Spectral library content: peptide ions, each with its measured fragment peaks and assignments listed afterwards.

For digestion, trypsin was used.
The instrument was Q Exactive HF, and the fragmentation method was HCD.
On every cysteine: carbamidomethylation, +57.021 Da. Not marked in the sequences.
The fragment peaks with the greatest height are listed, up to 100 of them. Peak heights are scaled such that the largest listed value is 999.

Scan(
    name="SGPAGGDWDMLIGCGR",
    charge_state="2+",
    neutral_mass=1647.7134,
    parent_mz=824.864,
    mz=np.array([101.072, 102.056, 113.060, 115.087, 120.081, 127.087, 129.091, 129.102, 131.071, 133.061, 136.076, 141.102, 145.061, 147.102, 147.112, 149.081, 155.082, 158.092, 159.092, 169.097, 171.077, 172.108, 173.092, 173.129, 175.119, 185.117, 187.144, 197.128, 199.180, 201.123, 203.127, 212.102, 221.091, 221.139, 224.103, 226.118, 232.140, 235.145, 242.113, 246.127, 254.113, 263.139, 268.127, 283.140, 285.156, 295.141, 301.115, 302.113, 313.151, 324.165, 325.152, 340.166, 342.175, 352.161, 368.159, 370.172, 380.154, 389.239, 392.172, 398.168, 409.182, 427.195, 432.166, 437.178, 439.232, 449.192, 455.191, 524.209, 531.184, 542.219, 562.197, 562.277, 584.239, 675.362, 699.266, 700.293, 728.290, 743.836, 752.835, 753.210, 781.339, 791.381, 806.401, 815.850, 816.368, 843.324, 915.395, 921.428, 1056.485, 1067.509, 1107.506, 1158.537, 1182.525, 1183.514, 1222.533, 1279.270, 1279.551, 1318.553, 1336.575, 1407.617]),
    int=np.array([29, 25, 48, 107, 143, 74, 44, 30, 164, 51, 456, 293, 46, 316, 47, 119, 136, 28, 76, 251, 27, 41, 29, 31, 85, 32, 46, 27, 38, 35, 64, 34, 32, 28, 75, 157, 188, 53, 720, 45, 77, 29, 42, 81, 263, 119, 32, 28, 168, 48, 43, 65, 41, 212, 89, 115, 36, 27, 90, 262, 107, 34, 67, 34, 26, 906, 50, 85, 48, 77, 36, 418, 31, 296, 88, 33, 26, 31, 357, 28, 77, 75, 522, 32, 38, 30, 27, 435, 34, 35, 547, 26, 115, 60, 213, 39, 499, 32, 999, 350]),
    ann=["", "", "", "", "", "internal GP-CO", "", "", "", "", "", "internal PA-CO", "b_2+", "", "", "", "internal GP", "y_1-NH3+", "immonium W", "internal PA", "", "", "", "", "y_1+", "", "", "", "", "", "", "", "", "", "b_3-H2O+", "internal GPA", "y_2+", "", "b_3+", "", "", "", "", "internal GPAG", "a_4+", "b_4-H2O+", "internal AGGD", "internal DW", "b_4+", "", "", "", "a_5+", "b_5-H2O+", "", "b_5+", "", "", "y_3+", "internal PAGGD", "b_6-H2O+", "b_6+", "y_4-NH3+", "", "", "y_4+", "", "b_7-H2O+", "", "b_7+", "", "y_5+", "", "y_6+", "", "", "", "y_14-H2O++", "y_14++", "", "y_15++", "", "y_7+", "precursor-H2O++", "", "b_9+", "", "y_8+", "", "", "y_9+", "", "b_12-H2O+", "", "y_10+", "", "y_11+", "y_12-H2O+", "y_12+", "y_13+"]
)
Conf.: near certain

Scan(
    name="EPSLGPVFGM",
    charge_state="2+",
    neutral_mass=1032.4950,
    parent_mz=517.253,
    mz=np.array([101.071, 102.055, 102.068, 103.054, 104.053, 113.060, 113.071, 114.091, 115.087, 120.081, 124.081, 127.086, 129.102, 130.086, 131.070, 133.032, 133.086, 136.075, 147.101, 147.113, 150.058, 155.081, 155.117, 157.097, 159.076, 159.091, 161.074, 167.081, 169.133, 173.128, 177.100, 177.114, 181.097, 185.092, 189.068, 190.053, 197.129, 199.107, 201.123, 205.097, 207.079, 209.092, 215.138, 223.143, 226.154, 227.103, 254.149, 258.144, 268.129, 268.166, 277.118, 278.113, 280.165, 284.125, 296.123, 298.176, 309.127, 314.135, 326.171, 337.186, 339.241, 344.193, 354.148, 355.195, 363.204, 373.223, 381.212, 383.192, 391.196, 391.238, 401.216, 409.206, 419.229, 427.219, 438.235, 448.218, 452.253, 454.267, 466.229, 473.229, 481.265, 484.239, 496.282, 498.286, 499.282, 523.322, 530.259, 533.305, 538.289, 551.322, 563.285, 581.291, 587.288, 634.350, 635.341, 652.366, 662.349, 680.361, 827.439, 884.444]),
    int=np.array([13, 29, 31, 37, 263, 16, 200, 21, 15, 999, 12, 32, 26, 16, 19, 174, 155, 20, 29, 36, 790, 99, 27, 11, 224, 29, 191, 26, 196, 103, 62, 19, 38, 32, 64, 13, 67, 19, 46, 144, 549, 66, 15, 11, 107, 17, 89, 16, 19, 12, 18, 20, 27, 15, 80, 17, 17, 17, 21, 24, 18, 18, 77, 39, 36, 25, 94, 25, 22, 12, 21, 81, 20, 17, 21, 22, 11, 22, 195, 13, 14, 81, 12, 23, 13, 23, 24, 13, 25, 33, 35, 20, 13, 40, 16, 46, 49, 109, 18, 12]),
    ann=["", "a_1+", "", "", "immonium M", "", "", "", "", "immonium F", "", "internal GP-CO", "", "", "", "", "", "", "", "", "y_1+", "internal GP", "", "internal PS-CO", "", "", "", "internal PS-H2O", "internal PV-CO", "internal SL-CO", "", "", "", "internal PS", "y_2-H2O+", "", "internal PV", "a_2+", "internal SL", "internal FG", "y_2+", "b_2-H2O+", "", "", "", "b_2+", "internal GPV", "internal SLG", "", "internal LGP", "", "", "internal PSL-H2O", "", "b_3-H2O+", "internal PSL", "", "b_3+", "", "", "", "", "y_3+", "internal PSLG", "", "", "", "", "", "", "internal GPVF", "b_4-H2O+", "", "b_4+", "", "", "internal PSLGP", "", "b_5-H2O+", "", "", "b_5+", "", "", "", "", "", "", "", "internal PSLGPV", "b_6-H2O+", "b_6+", "", "", "", "a_7+", "b_7-H2O+", "b_7+", "", "b_9+"]
)
Conf.: near certain

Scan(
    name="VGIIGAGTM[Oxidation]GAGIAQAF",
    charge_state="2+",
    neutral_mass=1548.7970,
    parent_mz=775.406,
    mz=np.array([101.071, 120.081, 143.118, 154.098, 155.082, 157.097, 166.086, 171.113, 172.108, 182.092, 183.076, 185.128, 191.118, 199.181, 200.103, 225.160, 226.118, 237.123, 242.149, 242.185, 254.113, 270.181, 271.140, 271.179, 284.196, 285.156, 299.172, 313.186, 327.203, 341.217, 347.171, 348.152, 355.270, 365.183, 370.208, 370.247, 383.265, 398.240, 409.281, 412.254, 416.160, 418.211, 419.191, 434.171, 436.219, 440.286, 441.244, 466.300, 473.181, 483.329, 491.191, 501.258, 511.324, 534.796, 543.801, 544.218, 557.799, 558.285, 562.230, 576.282, 586.266, 601.237, 604.278, 619.247, 647.323, 650.326, 651.377, 657.304, 675.312, 704.338, 714.325, 732.335, 739.376, 785.355, 798.409, 803.371, 816.427, 817.422, 827.422, 831.397, 845.424, 856.406, 873.452, 874.411, 888.424, 902.444, 916.469, 926.486, 931.432, 937.503, 944.485, 983.499, 984.482, 1001.508, 1015.523, 1086.592, 1096.583, 1114.591, 1167.604, 1185.633]),
    int=np.array([347, 398, 231, 42, 85, 58, 999, 124, 156, 82, 176, 50, 51, 52, 859, 92, 37, 444, 87, 43, 84, 621, 181, 72, 39, 44, 70, 48, 72, 38, 233, 60, 159, 87, 42, 45, 134, 125, 35, 37, 46, 39, 62, 77, 39, 37, 41, 49, 32, 71, 69, 75, 96, 35, 59, 78, 37, 46, 79, 58, 56, 55, 61, 76, 56, 41, 36, 69, 84, 137, 113, 113, 37, 83, 39, 110, 58, 72, 43, 42, 77, 34, 74, 52, 36, 33, 35, 67, 51, 35, 132, 174, 71, 565, 32, 46, 68, 156, 48, 99]),
    ann=["immonium Q", "immonium F", "internal GI-CO", "", "", "b_2+", "y_1+", "internal GI", "internal AQ-CO", "", "", "internal IA", "", "", "internal AQ", "", "", "y_2+", "internal IGA", "a_3+", "", "b_3+", "internal AQA", "", "internal GII", "", "internal IGAG", "internal IAQ", "", "internal GIIG", "y_3-H2O+", "y_3-NH3+", "a_4+", "y_3+", "internal GIAQ", "", "b_4+", "", "", "", "", "y_4-H2O+", "y_4-NH3+", "", "y_4+", "b_5+", "", "", "", "a_6+", "", "", "b_6+", "", "", "", "", "", "", "", "", "", "", "", "", "", "b_8-H2O+", "", "", "", "", "", "", "", "", "", "b_9+", "y_9-CH4SO+", "", "", "", "", "b_10+", "", "", "", "", "", "", "", "b_11+", "b_12-H2O+", "", "b_12+", "", "a_13+", "b_13-H2O+", "b_13+", "", "b_14+"]
)
Conf.: near certain

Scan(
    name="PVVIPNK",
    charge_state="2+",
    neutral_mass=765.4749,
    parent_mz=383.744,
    mz=np.array([102.055, 103.039, 103.055, 110.072, 114.092, 120.081, 125.070, 126.582, 129.092, 129.102, 130.087, 131.069, 131.107, 136.076, 141.863, 147.101, 147.113, 157.133, 169.097, 169.133, 171.149, 173.128, 175.119, 185.128, 197.128, 199.145, 199.181, 203.127, 212.102, 213.087, 213.160, 215.101, 226.118, 228.158, 235.106, 244.129, 246.181, 254.149, 257.141, 261.156, 285.134, 295.179, 296.196, 323.171, 341.180, 343.234, 358.208, 359.207, 366.177, 428.228, 456.319, 471.290, 476.267, 530.198, 539.265, 569.401, 570.362, 583.297, 652.340, 668.468, 669.423, 718.398]),
    int=np.array([50, 70, 89, 200, 173, 999, 32, 31, 56, 377, 211, 50, 43, 78, 33, 94, 395, 139, 47, 798, 375, 37, 139, 37, 495, 183, 66, 44, 189, 50, 44, 33, 44, 47, 84, 38, 58, 45, 50, 113, 99, 37, 138, 46, 73, 411, 717, 126, 44, 49, 48, 69, 44, 43, 52, 123, 93, 87, 50, 43, 59, 44]),
    ann=["", "", "", "", "", "", "", "", "", "y_1-H2O+", "y_1-NH3+", "", "", "", "", "", "y_1+", "", "", "a_2+", "", "", "", "", "b_2+", "", "", "", "", "", "", "", "", "", "", "y_2-NH3+", "", "", "", "y_2+", "", "", "b_3+", "", "y_3-NH3+", "", "y_3+", "", "", "", "", "y_4+", "", "", "", "", "y_5+", "", "", "", "y_6+", ""]
)
Conf.: near certain

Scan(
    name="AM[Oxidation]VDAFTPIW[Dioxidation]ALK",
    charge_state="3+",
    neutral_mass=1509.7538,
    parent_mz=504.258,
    mz=np.array([103.055, 120.081, 127.087, 129.102, 130.086, 133.086, 138.055, 146.060, 147.113, 153.103, 155.081, 155.117, 159.076, 166.086, 171.113, 174.055, 175.119, 180.102, 183.149, 186.091, 187.072, 187.108, 187.144, 191.118, 202.053, 203.118, 211.144, 215.102, 219.080, 219.114, 221.129, 228.170, 245.094, 247.111, 249.124, 258.108, 260.197, 262.118, 267.133, 273.087, 286.139, 290.114, 290.151, 302.150, 318.147, 320.161, 321.126, 321.664, 331.233, 332.159, 333.188, 334.140, 344.668, 353.665, 362.138, 366.149, 369.178, 370.191, 380.223, 390.131, 401.221, 403.196, 405.137, 405.186, 412.219, 429.212, 433.173, 437.186, 440.213, 446.273, 455.213, 459.193, 472.256, 476.214, 476.922, 494.815, 500.250, 532.276, 535.222, 547.320, 549.303, 552.209, 559.288, 580.241, 585.342, 587.281, 588.297, 606.263, 613.334, 623.288, 643.297, 651.278, 662.387, 694.389, 741.432, 759.439, 816.461, 860.489, 989.544, 1175.615]),
    int=np.array([38, 999, 44, 127, 89, 36, 362, 16, 154, 20, 49, 15, 19, 30, 21, 38, 16, 72, 269, 24, 18, 16, 21, 19, 183, 17, 104, 58, 218, 68, 22, 22, 39, 59, 28, 28, 52, 29, 28, 25, 48, 108, 26, 15, 62, 16, 42, 27, 56, 34, 32, 31, 20, 24, 63, 17, 26, 37, 330, 31, 18, 80, 89, 19, 17, 208, 93, 15, 63, 40, 36, 25, 47, 47, 16, 39, 285, 101, 30, 43, 167, 43, 21, 19, 40, 93, 19, 21, 62, 43, 18, 72, 142, 18, 17, 537, 15, 39, 17, 18]),
    ann=["", "immonium F", "", "y_1-H2O+", "y_1-NH3+", "", "", "", "y_1+", "", "b_2-CH4SO+", "", "internal DA-CO", "", "", "", "", "", "internal PI-CO", "", "internal DA", "internal VD-CO", "", "internal AF-CO", "", "", "internal PI", "internal VD", "b_2+", "internal AF", "internal FT-CO", "", "", "internal M[Oxidation]V", "internal FT", "", "y_2+", "internal W[Dioxidation]A-CO", "", "", "internal VDA", "internal W[Dioxidation]A", "a_3+", "internal AFT-H2O", "b_3+", "internal AFT", "", "", "y_3+", "internal IW[Dioxidation]", "", "internal DAF", "", "", "internal M[Oxidation]VD", "", "b_4-CH4SO+", "", "y_6++", "", "", "internal IW[Dioxidation]A", "", "", "", "internal PIW[Dioxidation]", "b_4+", "", "b_5-CH4SO+", "", "", "", "", "", "", "", "internal PIW[Dioxidation]A", "y_4-NH3+", "", "", "y_4+", "", "", "", "", "b_6-CH4SO+", "", "", "internal PIW[Dioxidation]AL", "a_6+", "", "b_6+", "y_5+", "", "", "y_6+", "", "y_7+", "y_8-H2O+", "y_10-H2O+"]
)
Conf.: very likely

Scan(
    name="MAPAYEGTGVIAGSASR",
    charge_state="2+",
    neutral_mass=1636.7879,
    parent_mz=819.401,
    mz=np.array([130.069, 136.076, 141.102, 162.914, 167.103, 169.097, 175.090, 182.845, 183.211, 186.124, 191.203, 196.161, 203.085, 207.112, 216.535, 287.473, 293.111, 300.138, 306.293, 332.161, 371.174, 375.042, 381.867, 461.205, 477.238, 496.315, 503.677, 548.278, 562.903, 608.513, 661.358, 709.351, 718.358, 817.452, 918.492, 975.519, 1104.563, 1267.620, 1338.654, 1435.719, 1436.718, 1471.918]),
    int=np.array([117, 286, 331, 87, 87, 739, 206, 90, 86, 90, 91, 81, 146, 94, 97, 79, 79, 195, 78, 334, 172, 98, 93, 194, 216, 93, 98, 249, 90, 89, 312, 228, 575, 428, 311, 999, 852, 387, 210, 160, 166, 106]),
    ann=["", "immonium Y", "internal AP-CO", "", "", "internal AP", "a_2+", "", "", "", "", "", "b_2+", "", "", "", "internal YE", "b_3+", "", "internal PAY", "b_4+", "", "", "internal PAYE", "y_5+", "", "", "y_6+", "", "", "y_7+", "y_15-H2O++", "y_15++", "y_9+", "y_10+", "y_11+", "y_12+", "y_13+", "y_14+", "y_15+", "y_15+ isotope", ""]
)
Conf.: near certain